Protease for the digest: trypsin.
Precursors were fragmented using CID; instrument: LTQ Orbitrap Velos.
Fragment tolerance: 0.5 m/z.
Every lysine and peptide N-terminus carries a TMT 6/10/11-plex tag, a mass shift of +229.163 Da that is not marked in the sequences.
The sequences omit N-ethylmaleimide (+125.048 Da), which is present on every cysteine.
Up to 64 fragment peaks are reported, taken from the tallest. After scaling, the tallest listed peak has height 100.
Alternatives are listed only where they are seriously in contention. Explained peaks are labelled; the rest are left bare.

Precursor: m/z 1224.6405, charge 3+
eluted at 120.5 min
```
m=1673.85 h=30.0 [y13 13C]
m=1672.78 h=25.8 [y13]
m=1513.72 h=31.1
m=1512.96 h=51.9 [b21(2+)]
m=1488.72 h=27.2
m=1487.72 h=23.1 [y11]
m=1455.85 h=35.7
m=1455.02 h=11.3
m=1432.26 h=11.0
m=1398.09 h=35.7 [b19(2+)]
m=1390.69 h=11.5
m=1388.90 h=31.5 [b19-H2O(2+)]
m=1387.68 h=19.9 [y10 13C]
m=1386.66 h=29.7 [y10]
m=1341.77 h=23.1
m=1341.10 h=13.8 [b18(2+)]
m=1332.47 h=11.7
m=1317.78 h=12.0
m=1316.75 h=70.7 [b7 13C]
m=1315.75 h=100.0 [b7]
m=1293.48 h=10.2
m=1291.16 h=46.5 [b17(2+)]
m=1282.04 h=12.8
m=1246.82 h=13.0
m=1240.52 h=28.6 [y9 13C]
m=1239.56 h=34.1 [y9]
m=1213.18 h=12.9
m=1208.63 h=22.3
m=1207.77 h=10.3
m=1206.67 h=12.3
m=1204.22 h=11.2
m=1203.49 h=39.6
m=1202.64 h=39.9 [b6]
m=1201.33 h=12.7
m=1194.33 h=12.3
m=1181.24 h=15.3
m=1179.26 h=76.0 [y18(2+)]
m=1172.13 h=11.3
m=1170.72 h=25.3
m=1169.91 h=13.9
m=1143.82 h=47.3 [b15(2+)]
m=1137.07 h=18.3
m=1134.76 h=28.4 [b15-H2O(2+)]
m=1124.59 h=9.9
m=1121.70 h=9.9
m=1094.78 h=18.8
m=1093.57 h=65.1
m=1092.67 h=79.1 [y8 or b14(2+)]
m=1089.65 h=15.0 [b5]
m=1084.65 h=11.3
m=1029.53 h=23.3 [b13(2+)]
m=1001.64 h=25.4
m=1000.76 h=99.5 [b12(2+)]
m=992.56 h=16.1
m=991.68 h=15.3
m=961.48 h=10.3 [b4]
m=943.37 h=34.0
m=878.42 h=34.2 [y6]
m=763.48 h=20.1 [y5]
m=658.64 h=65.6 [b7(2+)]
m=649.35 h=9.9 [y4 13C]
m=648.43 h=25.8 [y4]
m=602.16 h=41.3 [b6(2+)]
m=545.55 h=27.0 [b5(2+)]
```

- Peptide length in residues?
  25 residues in total.

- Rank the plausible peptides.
  IKNFQILPCEDDGQTFFTLDDGNTK
Reliability: 0.99

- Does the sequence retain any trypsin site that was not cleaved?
  n = 1; after K2.

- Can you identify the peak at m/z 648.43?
  Peak m/z 648.43 -> y4: the last 4 residues (GNTK), charge 1+.

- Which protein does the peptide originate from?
  Growth factor receptor-bound protein 10 (Grb10, Q60760), residues 566 to 590.

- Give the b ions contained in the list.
  b4, b5, b6, b7, b12, b13, b15, b17, b18, b19 and b21.